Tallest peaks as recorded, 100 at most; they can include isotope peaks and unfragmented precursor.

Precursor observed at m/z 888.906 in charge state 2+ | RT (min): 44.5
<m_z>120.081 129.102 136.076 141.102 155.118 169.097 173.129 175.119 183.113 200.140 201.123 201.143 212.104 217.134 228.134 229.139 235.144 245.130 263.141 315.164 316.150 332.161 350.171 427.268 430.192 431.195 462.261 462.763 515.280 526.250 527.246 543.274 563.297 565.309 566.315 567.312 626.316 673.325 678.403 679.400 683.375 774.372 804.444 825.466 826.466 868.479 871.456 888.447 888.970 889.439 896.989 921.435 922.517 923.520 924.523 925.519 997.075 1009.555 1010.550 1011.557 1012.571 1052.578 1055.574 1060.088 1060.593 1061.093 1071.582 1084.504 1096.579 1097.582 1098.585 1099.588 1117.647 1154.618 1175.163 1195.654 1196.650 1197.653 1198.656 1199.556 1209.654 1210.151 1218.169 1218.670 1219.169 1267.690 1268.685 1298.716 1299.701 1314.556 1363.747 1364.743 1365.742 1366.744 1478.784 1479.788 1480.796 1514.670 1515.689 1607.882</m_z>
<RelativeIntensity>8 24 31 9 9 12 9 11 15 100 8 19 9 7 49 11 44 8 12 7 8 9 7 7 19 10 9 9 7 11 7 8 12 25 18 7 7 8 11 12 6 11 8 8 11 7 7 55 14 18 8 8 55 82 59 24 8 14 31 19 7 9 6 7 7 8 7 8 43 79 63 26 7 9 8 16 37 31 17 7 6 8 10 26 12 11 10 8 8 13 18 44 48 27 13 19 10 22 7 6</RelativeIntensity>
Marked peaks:
526.25	y4
673.33	y5
774.37	y6
921.44	y7
1084.50	y8
1314.56	y10
1514.67	y12
263.14	b2
350.17	b3
129.10	y1-H2O
245.13	b2-H2O
332.16	b3-H2O
235.14	a2
120.08	imm. F
136.08	imm. Y
Ranking:
- YVSLDDYFTFTDYK	good
Molecular formula: C85H113N15O27
Calculated mass: 1775.7930 Da
Matched intensity: 13%
Bonds covered: 8 of 13
Organism: Cellulophaga lytica
Peptide ends: one end was not made by the enzyme
Residues whose order the peaks leave open: Y1-V2, T11-K14

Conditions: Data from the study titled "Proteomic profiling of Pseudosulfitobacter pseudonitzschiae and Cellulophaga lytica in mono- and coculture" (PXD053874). Species listed for the study: Cellulophaga lytica and Pseudosulfitobacter pseudonitzschiae. Sample details: material: cells from agar colonies; medium: RMAR agar (1.2% agar). Proteolysis was carried out with trypsin. Data were collected with HCD fragmentation on Orbitrap Exploris 480.